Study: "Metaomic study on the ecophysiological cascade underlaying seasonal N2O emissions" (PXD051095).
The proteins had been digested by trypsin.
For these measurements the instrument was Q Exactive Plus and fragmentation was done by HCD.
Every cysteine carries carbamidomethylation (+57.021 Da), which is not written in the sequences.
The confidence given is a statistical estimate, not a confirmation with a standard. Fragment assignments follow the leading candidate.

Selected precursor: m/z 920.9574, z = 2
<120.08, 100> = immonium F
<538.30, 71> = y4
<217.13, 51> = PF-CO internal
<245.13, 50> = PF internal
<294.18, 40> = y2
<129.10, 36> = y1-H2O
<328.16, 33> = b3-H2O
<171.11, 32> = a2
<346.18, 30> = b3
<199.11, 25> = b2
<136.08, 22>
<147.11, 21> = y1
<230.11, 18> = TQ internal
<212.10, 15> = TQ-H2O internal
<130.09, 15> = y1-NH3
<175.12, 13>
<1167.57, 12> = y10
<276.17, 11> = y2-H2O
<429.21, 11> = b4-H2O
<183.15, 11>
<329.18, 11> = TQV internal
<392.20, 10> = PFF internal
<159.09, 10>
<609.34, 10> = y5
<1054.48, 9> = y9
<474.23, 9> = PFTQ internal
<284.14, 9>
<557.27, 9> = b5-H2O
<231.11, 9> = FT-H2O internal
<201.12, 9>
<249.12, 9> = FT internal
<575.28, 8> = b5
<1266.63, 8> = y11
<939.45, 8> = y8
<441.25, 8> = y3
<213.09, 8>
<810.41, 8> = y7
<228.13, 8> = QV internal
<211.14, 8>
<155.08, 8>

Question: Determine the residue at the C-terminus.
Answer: K, that is, lysine.

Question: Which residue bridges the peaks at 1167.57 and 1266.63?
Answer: Gap of 99.06 observed, consistent with residue mass 99.07 for valine (V).

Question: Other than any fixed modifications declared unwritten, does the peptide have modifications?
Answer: Negative.

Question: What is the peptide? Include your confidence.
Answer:
1. TPFTQVLDESNAPFFK	very high

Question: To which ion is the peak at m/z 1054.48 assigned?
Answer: The ion y9 accounts for m/z 1054.48: the last 9 residues (DESNAPFFK), charge 1+.